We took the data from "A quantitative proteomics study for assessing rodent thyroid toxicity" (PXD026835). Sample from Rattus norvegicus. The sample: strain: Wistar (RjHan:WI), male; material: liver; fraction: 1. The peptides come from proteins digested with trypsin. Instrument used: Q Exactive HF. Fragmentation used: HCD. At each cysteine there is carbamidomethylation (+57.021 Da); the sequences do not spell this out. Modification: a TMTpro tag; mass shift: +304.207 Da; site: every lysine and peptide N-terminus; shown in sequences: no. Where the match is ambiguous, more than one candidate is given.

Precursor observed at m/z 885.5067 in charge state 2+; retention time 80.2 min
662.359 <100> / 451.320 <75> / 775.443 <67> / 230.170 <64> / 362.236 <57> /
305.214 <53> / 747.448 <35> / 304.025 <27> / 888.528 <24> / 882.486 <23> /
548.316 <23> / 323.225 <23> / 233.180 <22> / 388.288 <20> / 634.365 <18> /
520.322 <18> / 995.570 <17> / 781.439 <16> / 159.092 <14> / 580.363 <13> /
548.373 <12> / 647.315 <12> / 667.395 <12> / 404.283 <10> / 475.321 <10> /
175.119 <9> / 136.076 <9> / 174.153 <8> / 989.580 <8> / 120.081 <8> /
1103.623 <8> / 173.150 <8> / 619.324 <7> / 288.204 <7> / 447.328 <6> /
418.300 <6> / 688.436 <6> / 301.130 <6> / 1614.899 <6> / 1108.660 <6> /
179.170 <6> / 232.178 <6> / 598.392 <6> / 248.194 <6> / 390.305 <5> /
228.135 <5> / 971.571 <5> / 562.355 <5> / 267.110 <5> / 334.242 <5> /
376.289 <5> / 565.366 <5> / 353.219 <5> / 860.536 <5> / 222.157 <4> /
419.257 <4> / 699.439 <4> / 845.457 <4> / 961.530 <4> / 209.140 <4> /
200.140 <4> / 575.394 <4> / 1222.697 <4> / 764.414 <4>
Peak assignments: 662.359 [b3], 451.320 [y1], 775.443 [b4], 362.236 [b1], 305.214 [tag ion], 747.448 [a4], 888.528 [b5], 882.486 [y5], 548.316 [b2], 634.365 [a3], 520.322 [a2], 995.570 [y6], 781.439 [y4], 159.092 [immonium W], 580.363 [y2], 667.395 [y3], 989.580 [b6], 1103.623 [b7], 301.130 [int(WN)], 1108.660 [y7], 228.135 [int(NI)], 971.571 [b6-H2O], 562.355 [y2-H2O], 334.242 [a1], 860.536 [a5], 200.140 [int(NI-CO)], 1222.697 [y8], 764.414 [y4-NH3]
Suggested sequence: GWNILTNSEK, 99%
Mods: only the fixed ones; Formula: C67[13C]14H130N16[15N]4O23; Precursor error: +1.1 ppm; Bond coverage: 9 of 9; Source protein: NADH-ubiquinone oxidoreductase 75 kDa subunit, mitochondrial (Ndufs1, Q66HF1); Residues: 99-108; Precursor neutral mass: 1768.999 Da